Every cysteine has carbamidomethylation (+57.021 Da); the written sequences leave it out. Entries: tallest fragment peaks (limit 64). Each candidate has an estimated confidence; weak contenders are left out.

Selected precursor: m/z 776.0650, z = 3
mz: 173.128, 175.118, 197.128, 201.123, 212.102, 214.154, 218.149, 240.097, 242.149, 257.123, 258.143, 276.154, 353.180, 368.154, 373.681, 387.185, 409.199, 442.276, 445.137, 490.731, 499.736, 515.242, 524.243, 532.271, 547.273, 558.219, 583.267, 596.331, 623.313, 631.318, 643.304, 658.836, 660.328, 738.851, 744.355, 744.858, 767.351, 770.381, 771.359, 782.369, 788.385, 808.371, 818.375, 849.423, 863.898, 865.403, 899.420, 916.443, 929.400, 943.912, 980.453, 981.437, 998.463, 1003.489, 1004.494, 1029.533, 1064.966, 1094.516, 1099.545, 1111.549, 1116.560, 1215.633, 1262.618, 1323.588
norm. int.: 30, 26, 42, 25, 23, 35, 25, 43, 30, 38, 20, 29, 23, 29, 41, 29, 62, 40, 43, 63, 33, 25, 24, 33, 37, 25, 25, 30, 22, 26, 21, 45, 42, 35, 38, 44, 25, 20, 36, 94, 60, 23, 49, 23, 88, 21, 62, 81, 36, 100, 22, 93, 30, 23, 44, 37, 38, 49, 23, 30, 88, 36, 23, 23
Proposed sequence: QLQQEHAYLVSLQQQQQEK
Conf.: 0.99
Next best: none
Modifications: none
Mass error: +0.8 ppm
Intensity explained: 53%
Backbone bonds with an ion: 10 of 18
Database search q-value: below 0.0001
Protein match: non-specific serine/threonine protein kinase (MINK1, A0A671XY21)
Location: 455-473
Peaks accounted for:
* 981.437 = b8-NH3
* 1116.560 = y9
* 916.443 = y7
* 490.731 = b8-H2O^2+
* 899.420 = y7-NH3
* 409.199 = b7-H2O^2+
* 788.385 = y6
* 818.375 = b7-NH3
* 1094.516 = b9-NH3
* 660.328 = y5
* 373.681 = b6-H2O^2+
* 257.123 = QQ internal
* 547.273 = b9-H2O^2+
* 1029.533 = y8
* 771.359 = y6-NH3
* 1215.633 = y10
* 214.154 = a2
* 532.271 = y4
* 499.736 = b8^2+
* 173.128 = SL-CO internal
* 242.149 = b2
* 1111.549 = b9
* 998.463 = b8
* 387.185 = y3-NH3
* 276.154 = y2
* 201.123 = SL internal
* 515.242 = y4-NH3
* 353.180 = b3-NH3
* 980.453 = b8-H2O
* 643.304 = y5-NH3
* 770.381 = precursor-NH3^3+
* 258.143 = y2-H2O

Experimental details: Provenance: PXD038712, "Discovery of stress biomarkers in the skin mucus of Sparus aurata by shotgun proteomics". Sampled organism(s): Sparus aurata. Experimental condition: material: skin mucus; treatment: hypoxia. The peptides come from proteins digested with trypsin. Instrument for these spectra: Q Exactive.